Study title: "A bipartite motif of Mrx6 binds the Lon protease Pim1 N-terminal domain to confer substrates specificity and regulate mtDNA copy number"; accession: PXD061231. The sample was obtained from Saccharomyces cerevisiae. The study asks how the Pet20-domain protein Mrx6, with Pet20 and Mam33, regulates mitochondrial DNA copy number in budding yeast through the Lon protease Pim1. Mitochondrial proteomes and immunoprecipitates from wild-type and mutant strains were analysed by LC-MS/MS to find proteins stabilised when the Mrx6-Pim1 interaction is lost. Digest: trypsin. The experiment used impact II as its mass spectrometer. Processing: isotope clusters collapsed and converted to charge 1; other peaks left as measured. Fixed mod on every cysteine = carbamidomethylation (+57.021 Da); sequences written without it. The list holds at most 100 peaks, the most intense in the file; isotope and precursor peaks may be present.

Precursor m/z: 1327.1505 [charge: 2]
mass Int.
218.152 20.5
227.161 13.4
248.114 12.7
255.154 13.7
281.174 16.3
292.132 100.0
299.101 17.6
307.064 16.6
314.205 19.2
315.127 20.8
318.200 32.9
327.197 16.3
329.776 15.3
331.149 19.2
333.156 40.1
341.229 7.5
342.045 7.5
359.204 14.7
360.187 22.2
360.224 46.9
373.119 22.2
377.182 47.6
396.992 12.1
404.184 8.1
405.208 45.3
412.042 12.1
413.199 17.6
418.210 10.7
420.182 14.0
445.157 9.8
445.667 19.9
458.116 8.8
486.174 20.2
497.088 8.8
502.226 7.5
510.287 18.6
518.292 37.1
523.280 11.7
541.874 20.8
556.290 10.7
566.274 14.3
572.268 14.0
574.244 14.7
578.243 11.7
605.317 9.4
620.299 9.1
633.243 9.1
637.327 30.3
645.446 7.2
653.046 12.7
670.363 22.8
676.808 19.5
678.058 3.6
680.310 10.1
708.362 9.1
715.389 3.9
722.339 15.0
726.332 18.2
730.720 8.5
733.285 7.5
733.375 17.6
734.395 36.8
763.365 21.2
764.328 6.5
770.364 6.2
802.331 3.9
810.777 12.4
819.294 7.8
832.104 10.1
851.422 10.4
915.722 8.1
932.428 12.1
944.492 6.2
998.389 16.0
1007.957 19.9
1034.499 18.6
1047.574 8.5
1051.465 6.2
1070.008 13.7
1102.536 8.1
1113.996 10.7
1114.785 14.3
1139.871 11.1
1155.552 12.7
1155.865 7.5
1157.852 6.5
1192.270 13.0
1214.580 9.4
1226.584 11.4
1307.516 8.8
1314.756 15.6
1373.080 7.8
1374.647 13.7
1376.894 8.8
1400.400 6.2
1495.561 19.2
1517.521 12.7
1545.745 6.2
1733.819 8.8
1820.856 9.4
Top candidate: SGFIINTTSTSGIYGNFGQANYAAAK
Match confidence: 0.90
Precursor mass error: +1.7 ppm; Explained intensity: 29%; Bond coverage: 10 of 25; Protein match: Peroxisomal hydratase-dehydrogenase-epimerase (FOX2, Q02207); Position in protein: 448-473; Precursor neutral mass: 2652.286 Da; Residues the ladder does not order: S1-F3, N6-T7, T8-I13, Y14-Q19, A25-K26
Peaks accounted for: b(3)+ = 292.132 | int(YAAA) = 377.182 | y(4)+ = 360.224 | b(4)+ = 405.208 | int(FGQ) = 333.156 | b(5)+ = 518.292 | y(6)+ = 637.327 | y(2)+ = 218.152 | b(7)+ = 733.375 | int(ANYA) = 420.182 | y(13)+ = 1374.647 | y(5)+ = 523.280 | y(6)-NH3+ = 620.299 | y(7)+ = 708.362 | b(7)-H2O+ = 715.389